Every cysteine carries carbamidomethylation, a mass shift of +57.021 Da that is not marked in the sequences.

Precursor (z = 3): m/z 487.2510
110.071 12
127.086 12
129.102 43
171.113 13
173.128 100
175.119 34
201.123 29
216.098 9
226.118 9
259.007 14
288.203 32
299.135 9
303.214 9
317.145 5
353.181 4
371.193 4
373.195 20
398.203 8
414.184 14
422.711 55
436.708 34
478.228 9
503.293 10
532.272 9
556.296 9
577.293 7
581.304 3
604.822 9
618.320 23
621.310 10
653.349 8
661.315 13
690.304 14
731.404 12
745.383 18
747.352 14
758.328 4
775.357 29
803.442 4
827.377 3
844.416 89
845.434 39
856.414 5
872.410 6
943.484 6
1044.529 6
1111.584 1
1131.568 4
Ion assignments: 175.12 (y1) | 303.21 (y2) | 503.29 (y4) | 618.32 (y5) | 844.42 (y7) | 422.71 (y7++) | 943.48 (y8) | 1044.53 (y9) | 1131.57 (y10) | 201.12 (b2) | 621.31 (y11-H2O++) | 398.20 (b4-H2O) | 173.13 (a2) | 216.10 (internal QS) | 299.14 (internal QST-H2O) | 317.15 (internal QST)
Possible sequences:
* TVQSTVPEDAEKR - 0.99
Molecular formula: C60H102N18O24
Theoretical neutral mass: 1458.7314 Da
Explained intensity: 49%
Protein: Dedicator of cytokinesis protein 11 (DOCK11, Q5JSL3)
Position in protein: 83-95
Organism: Homo sapiens
Measured neutral mass: 1458.731 Da
Residues whose order the peaks leave open: T1-V2, P7-E8, A10-E11

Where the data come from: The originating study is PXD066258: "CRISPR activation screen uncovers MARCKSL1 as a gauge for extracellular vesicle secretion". Species: Homo sapiens. Digestion enzyme: trypsin. Spectra were acquired by HCD fragmentation.